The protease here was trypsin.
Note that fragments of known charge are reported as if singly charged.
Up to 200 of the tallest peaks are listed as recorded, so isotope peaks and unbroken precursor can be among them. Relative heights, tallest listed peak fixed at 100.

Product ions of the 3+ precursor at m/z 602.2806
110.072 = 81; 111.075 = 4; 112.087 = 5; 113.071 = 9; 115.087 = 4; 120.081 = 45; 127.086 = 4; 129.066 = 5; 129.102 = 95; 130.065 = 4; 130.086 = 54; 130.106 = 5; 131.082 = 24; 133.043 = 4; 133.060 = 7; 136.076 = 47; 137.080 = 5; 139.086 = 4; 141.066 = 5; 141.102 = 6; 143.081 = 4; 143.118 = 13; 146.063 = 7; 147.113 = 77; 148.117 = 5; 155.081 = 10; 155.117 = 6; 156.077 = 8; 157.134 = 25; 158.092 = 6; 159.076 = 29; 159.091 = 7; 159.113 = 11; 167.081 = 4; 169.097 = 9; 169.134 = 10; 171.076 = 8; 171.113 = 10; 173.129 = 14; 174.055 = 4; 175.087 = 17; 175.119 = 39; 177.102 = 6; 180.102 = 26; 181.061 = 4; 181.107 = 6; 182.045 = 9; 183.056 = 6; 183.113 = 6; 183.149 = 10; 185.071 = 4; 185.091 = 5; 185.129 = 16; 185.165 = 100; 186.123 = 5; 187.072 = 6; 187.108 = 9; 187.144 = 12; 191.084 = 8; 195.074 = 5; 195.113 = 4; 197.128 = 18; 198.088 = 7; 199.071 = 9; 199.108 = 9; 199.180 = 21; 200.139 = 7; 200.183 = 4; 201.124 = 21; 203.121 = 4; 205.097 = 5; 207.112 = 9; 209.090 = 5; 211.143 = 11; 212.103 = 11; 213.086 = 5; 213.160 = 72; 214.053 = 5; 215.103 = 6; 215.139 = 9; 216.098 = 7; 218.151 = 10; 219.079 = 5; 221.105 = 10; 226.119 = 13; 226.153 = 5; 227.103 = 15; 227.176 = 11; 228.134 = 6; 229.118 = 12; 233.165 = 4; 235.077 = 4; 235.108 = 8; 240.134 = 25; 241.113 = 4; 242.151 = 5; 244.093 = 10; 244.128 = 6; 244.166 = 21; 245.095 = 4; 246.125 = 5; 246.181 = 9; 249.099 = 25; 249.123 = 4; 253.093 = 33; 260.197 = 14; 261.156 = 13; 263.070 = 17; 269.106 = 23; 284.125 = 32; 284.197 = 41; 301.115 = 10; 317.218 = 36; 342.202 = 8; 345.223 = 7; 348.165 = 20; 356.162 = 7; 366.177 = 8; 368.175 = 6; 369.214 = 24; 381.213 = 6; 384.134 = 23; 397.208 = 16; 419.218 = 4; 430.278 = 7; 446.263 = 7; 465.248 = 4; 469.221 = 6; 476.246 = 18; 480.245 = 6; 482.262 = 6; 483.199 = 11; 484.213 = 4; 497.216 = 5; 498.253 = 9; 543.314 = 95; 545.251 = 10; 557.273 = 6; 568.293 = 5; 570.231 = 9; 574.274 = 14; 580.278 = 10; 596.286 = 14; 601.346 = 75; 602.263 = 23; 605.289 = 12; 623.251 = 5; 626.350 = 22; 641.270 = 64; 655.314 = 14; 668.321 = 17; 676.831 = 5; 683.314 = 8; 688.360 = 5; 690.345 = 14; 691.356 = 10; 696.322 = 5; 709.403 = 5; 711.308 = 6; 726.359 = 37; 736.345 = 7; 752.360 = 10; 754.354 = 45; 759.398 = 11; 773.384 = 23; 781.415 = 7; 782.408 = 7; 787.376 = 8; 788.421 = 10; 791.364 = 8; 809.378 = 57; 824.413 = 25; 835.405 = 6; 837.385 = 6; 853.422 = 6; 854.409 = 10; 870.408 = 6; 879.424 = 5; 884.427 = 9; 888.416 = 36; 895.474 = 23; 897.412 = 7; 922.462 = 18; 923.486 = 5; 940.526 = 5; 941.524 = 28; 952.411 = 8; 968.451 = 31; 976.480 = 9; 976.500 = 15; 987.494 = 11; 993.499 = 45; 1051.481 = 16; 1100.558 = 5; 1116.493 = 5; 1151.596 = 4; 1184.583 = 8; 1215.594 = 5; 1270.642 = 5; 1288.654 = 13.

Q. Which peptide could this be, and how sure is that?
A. ASVMHDIVDM(+15.99)M(+15.99)PEGIK (almost certain)

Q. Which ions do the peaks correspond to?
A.
- 147.113: y1+
- 260.197: y2+
- 317.218: y3+
- 159.113: y3++
- 446.263: y4+
- 543.314: y5+
- 690.345: y6+
- 837.385: y7+
- 952.411: y8+
- 1051.481: y9+
- 159.076: b2+
- 641.270: b6+
- 754.354: b7+
- 853.422: b8+
- 968.451: b9+
- 129.102: y1-H2O+
- 130.086: y1-NH3+
- 626.350: y6-CH4SO+
- 773.384: y7-CH4SO+
- 888.416: y8-CH4SO+
- 1100.558: y10-CH4SO+
- 574.274: y10-NH3++
- 1215.594: y11-CH4SO+
- 141.066: b2-H2O+
- 240.134: b3-H2O+
- 736.345: b7-H2O+
- 835.405: b8-H2O+
- 131.082: a2+
- 726.359: a7+
- 284.125: int. PEG
- 366.177: int. HDI
- 368.175: int. VMH
- 384.134: int. MHD
- 397.208: int. PEGI
- 465.248: int. HDIV
- 483.199: int. VMHD
- 497.216: int. MHDI
- 110.072: immonium H
- 111.075: immonium H 13C
- 130.106: y1-H2O+ 13C
- 148.117: y1+ 13C

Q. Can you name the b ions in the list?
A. b2, b6, b7, b8 and b9.